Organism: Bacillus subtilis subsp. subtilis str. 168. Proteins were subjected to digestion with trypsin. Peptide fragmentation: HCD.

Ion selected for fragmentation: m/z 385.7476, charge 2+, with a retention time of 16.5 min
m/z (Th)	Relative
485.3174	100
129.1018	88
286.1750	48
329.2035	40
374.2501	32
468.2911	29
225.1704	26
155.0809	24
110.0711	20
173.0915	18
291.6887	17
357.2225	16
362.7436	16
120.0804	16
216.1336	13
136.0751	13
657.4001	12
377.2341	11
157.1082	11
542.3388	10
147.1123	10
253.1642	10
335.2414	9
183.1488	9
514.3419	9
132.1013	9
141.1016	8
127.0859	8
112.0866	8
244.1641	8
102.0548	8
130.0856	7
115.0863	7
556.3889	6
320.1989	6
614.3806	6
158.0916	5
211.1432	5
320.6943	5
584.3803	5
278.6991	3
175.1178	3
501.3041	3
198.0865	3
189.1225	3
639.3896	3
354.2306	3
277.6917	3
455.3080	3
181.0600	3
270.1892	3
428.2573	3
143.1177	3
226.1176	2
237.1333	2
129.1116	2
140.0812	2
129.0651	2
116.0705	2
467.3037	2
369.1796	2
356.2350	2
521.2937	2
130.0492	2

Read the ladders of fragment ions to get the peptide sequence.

The precursor, m/z 385.7476 with charge state 2+, has neutral mass 769.481 Da.

Here is the y series, read from the C-terminus and starting from water plus a proton (19.018):
y1 132.1013: +113.0835 = L/I
y2 189.1225: +57.0212 = G
y3 286.1750: +97.0525 = P
y5 501.3041: +215.1291 = a gap, perhaps K + S
y6 614.3806: +113.0765 = L/I
The whole peptide (MH+) lies 156.11 above the last y ion, matching R

Starting from a proton (1.007), the b series reads from the N-terminus:
b2 270.1892: +269.1819 = a gap, perhaps L/I + R
b3 357.2225: +87.0333 = S
b4 485.3174: +128.0949 = K
b6 639.3896: +154.0722 = a gap, perhaps G + P
Remainder from the last b ion to MH+ minus water: 113.09 = L/I

RISKPGL is the matched peptide, and its calculated mass is 769.481 Da. Caveat: nothing in these steps tells L from I.

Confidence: high
Ions assigned: 132.1013: y1 | 189.1225: y2 | 286.1750: y3 | 501.3041: y5 | 614.3806: y6 | 270.1892: b2 | 357.2225: b3 | 485.3174: b4 | 291.6887: b5²⁺ | 639.3896: b6 | 320.1989: b6²⁺ | 253.1642: b2-NH3 | 467.3037: b4-H2O | 468.2911: b4-NH3 | 129.1116: a1 | 377.2341: prec-NH3²⁺ | 112.0866: immonium R-NH3